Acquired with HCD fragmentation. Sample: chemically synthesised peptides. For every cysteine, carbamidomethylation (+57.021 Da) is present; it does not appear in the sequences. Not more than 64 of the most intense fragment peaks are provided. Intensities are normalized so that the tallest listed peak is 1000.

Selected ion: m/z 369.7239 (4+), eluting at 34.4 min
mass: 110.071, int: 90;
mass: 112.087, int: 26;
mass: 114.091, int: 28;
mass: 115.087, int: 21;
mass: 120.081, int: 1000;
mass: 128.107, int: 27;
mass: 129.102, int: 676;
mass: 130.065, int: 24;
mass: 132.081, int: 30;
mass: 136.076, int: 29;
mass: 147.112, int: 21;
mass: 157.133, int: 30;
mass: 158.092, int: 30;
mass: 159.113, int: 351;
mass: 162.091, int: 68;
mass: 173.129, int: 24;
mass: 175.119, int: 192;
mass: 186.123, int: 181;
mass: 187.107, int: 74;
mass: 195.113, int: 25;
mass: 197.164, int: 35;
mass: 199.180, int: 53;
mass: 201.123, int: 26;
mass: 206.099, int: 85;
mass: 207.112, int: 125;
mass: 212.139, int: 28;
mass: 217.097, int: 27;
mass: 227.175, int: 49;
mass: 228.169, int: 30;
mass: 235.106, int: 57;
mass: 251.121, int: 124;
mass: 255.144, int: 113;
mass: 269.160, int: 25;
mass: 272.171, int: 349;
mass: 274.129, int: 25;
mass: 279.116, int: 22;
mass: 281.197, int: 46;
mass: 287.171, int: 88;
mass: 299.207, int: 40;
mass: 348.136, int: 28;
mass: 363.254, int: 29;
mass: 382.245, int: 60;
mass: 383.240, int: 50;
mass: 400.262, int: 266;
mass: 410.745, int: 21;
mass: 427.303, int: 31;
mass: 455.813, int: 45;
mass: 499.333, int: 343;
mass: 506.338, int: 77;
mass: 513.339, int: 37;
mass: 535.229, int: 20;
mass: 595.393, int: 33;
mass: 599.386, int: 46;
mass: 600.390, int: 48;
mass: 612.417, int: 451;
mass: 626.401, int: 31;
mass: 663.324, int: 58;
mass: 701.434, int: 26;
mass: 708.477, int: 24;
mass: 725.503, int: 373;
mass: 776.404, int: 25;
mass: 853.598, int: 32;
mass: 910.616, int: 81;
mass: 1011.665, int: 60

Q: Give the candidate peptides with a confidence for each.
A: MFSVTGKLLVKPR
Probability: 99%

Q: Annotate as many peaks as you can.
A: 175.119 is y1 | 272.171 is y2 | 400.262 is y3 | 499.333 is y4 | 612.417 is y5 | 725.503 is y6 | 363.254 is y6++ | 853.598 is y7 | 427.303 is y7++ | 910.616 is y8 | 455.813 is y8++ | 1011.665 is y9 | 506.338 is y9++ | 599.386 is y11++ | 279.116 is b2 | 158.092 is y1-NH3 | 255.144 is y2-NH3 | 383.240 is y3-NH3 | 595.393 is y5-NH3 | 708.477 is y6-NH3 | 348.136 is b3-H2O | 251.121 is a2 | 159.113 is internal-SV-CO | 173.129 is internal-VT-CO | 186.123 is internal-GK | 187.107 is internal-SV | 199.180 is internal-LL-CO | 201.123 is internal-VT | 207.112 is internal-FS-CO | 217.097 is internal-FS-H2O | 227.175 is internal-LL | 228.169 is internal-VK | 235.106 is internal-FS | 269.160 is internal-TGK-H2O | 287.171 is internal-TGK | 299.207 is internal-GKL | 112.087 is R-NH3 immonium | 120.081 is F immonium

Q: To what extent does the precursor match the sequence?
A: With a calculated m/z of 369.7246, the error comes to -2.0 ppm.

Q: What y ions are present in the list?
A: y1, y2, y3, y4, y5, y6, y7, y8, y9 and y11.

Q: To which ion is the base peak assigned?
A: m/z 120.081 is F immonium: the immonium ion of phenylalanine.